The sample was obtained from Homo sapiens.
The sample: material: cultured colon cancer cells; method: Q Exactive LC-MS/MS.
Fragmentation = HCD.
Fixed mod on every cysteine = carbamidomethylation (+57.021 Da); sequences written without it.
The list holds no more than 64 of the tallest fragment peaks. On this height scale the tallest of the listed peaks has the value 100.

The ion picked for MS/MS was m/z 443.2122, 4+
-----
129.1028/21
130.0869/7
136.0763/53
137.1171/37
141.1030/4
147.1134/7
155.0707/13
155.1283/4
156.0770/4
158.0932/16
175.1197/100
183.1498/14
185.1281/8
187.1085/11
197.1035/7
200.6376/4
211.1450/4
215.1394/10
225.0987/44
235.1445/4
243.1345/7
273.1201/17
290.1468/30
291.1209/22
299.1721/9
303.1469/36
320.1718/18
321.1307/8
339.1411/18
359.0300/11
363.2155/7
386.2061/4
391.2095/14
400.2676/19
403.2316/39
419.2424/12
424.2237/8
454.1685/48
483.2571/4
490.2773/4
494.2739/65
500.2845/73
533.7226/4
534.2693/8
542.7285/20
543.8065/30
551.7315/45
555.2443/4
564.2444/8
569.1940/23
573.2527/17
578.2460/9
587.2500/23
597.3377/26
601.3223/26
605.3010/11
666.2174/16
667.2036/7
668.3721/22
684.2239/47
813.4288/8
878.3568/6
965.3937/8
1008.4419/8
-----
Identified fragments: immonium Y (136.0763), y1-NH3 (158.0932), y1 (175.1197), int. PI-CO (183.1498), a2 (197.1035), int. PI (211.1450), b2 (225.0987), y2-NH3 (273.1201), y2 (290.1468), y5(2+) (299.1721), int. YR (320.1718), b3-H2O (321.1307), b3 (339.1411), y3-NH3 (386.2061), int. YRA (391.2095), y3 (403.2316), int. VYR (419.2424), b4 (454.1685), y4-NH3 (483.2571), int. VYRA (490.2773), y8(2+) (494.2739), y4 (500.2845), int. DVYR (534.2693), b9-H2O(2+) (542.7285), y9(2+) (543.8065), b9(2+) (551.7315), b5 (569.1940), b10-H2O(2+) (578.2460), b10(2+) (587.2500), y5 (597.3377), y10(2+) (601.3223), b6-H2O (666.2174), b6-NH3 (667.2036), y6 (668.3721), b6 (684.2239)
Leading candidate: HSNDDDVYRAPPIDR
Probability: 0.99
Modifications: none | Monoisotopic mass: 1768.8129 Da | Matched intensity: 74% | Bonds covered: 12 of 14 | From protein: Eukaryotic translation initiation factor 4B (EIF4B, P23588) | Residues: 56-70 | Organism: Homo sapiens | Neutral mass: 1768.820 Da